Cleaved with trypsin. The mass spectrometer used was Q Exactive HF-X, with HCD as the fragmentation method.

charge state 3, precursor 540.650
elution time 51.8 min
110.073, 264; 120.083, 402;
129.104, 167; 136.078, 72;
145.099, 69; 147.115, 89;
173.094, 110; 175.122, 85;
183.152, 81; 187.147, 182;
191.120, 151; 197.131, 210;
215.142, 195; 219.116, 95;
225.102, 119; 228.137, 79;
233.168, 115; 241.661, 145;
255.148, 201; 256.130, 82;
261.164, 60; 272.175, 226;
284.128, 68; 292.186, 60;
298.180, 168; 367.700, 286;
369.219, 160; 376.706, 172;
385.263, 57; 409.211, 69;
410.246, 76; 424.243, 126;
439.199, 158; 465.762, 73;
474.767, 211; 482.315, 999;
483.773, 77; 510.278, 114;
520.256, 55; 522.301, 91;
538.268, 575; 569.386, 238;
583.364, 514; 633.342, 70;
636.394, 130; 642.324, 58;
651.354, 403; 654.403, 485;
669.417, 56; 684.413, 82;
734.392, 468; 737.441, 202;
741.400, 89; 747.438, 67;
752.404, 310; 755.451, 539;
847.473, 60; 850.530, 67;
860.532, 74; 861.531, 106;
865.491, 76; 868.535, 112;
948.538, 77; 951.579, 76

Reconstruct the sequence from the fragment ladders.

The uncharged mass of the precursor at m/z 540.650 (3+) is 1618.928 Da.

The y-ion series, read from the C-terminus, with a start of 19.018 (water plus a proton):
y1 175.122: +156.104 = R
y2 272.175: +97.053 = P
y3 385.263: +113.088 = L/I
y4 482.315: +97.052 = P
y5 583.364: +101.049 = T
y6 654.403: +71.039 = A
y7 755.451: +101.048 = T
y8 868.535: +113.084 = L/I
Difference between MH+ and the last y ion: 751.40 = a gap, left open

b ladder (N-terminus first), start = proton (1.007):
b2 225.102: +224.095 = a gap that fits H + S (order open)
b4 439.199: +214.097 = a gap that fits D + V (order open)
b5 538.268: +99.069 = V
b6 651.354: +113.086 = L/I
b7 752.404: +101.050 = T
b8 865.491: +113.087 = L/I

These singly charged ions give only part of the sequence: {224.095}{214.097}VLTLTATPLPR. Mass does not tell L from I, so L stands for either.

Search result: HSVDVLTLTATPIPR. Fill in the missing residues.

224.095 Da is HS, whose residues add up to 224.091.
214.097 Da is VD, whose residues add up to 214.095.
The peptide's calculated mass is 1618.904 Da.

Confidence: high, 99%
Explained peaks: {"imm(H)": 110.073, "int. TA-28": 145.099, "int. TA": 173.094, "y1": 175.122, "int. LT-28": 187.147, "int. LT-18": 197.131, "int. LT": 215.142, "b2": 225.102, "y4^2": 241.661, "y2-17": 255.148, "y2": 272.175, "y5^2": 292.186, "b7-18^2": 367.700, "b7^2": 376.706, "y3": 385.263, "b8-18^2": 424.243, "b4": 439.199, "b9-18^2": 474.767, "y4": 482.315, "b9^2": 483.773, "a5": 510.278, "b5-18": 520.256, "b5": 538.268, "y5": 583.364, "b6-18": 633.342, "y6-18": 636.394, "b6": 651.354, "y6": 654.403, "b7-18": 734.392, "y7-18": 737.441, "b7": 752.404, "y7": 755.451, "b8-18": 847.473, "y8-18": 850.530, "b8": 865.491, "y8": 868.535, "y9-18": 951.579}